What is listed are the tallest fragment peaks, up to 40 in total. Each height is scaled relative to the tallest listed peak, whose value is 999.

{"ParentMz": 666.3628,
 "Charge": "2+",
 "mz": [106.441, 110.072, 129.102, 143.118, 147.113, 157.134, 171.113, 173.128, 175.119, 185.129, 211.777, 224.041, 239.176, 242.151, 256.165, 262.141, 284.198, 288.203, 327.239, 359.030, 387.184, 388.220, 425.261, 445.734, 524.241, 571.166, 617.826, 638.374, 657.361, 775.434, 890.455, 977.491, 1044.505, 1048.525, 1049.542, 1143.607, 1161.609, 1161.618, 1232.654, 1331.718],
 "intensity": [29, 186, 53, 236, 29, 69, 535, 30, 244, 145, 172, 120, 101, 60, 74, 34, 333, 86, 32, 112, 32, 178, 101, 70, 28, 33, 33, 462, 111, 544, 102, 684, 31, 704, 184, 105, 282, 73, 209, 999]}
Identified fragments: 175.119 -> y_1 +R, 288.203 -> y_2 +I, 425.261 -> y_3 +H, 638.374 -> y_6 +GGV, 775.434 -> y_7 +H, 388.220 -> y_7++, 890.455 -> y_8 +D, 445.734 -> y_8++, 977.491 -> y_9 +S, 1048.525 -> y_10 +A, 1161.609 -> y_11 +I, 1232.654 -> y_12 +A, 171.113 -> b_2 +VA, 284.198 -> b_3 +I, 1143.607 -> y_11-H2O, 143.118 -> a_2, 657.361 -> parent-H2O++, 1331.718 -> parent, 157.134 -> internal AI-CO, 185.129 -> internal AI, 256.165 -> internal AIA, 110.072 -> imm H
Candidate sequences:
- VAIASDHGGVHIR, probability 99%
Explained intensity: 84%
Neutral mass: 1330.711 Da

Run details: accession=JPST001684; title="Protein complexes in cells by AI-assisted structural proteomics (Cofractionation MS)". Taxon: Bacillus subtilis subsp. subtilis str. 168. Sample conditions: strain: 168. Digestion was done with trypsin. Instrument: Q Exactive.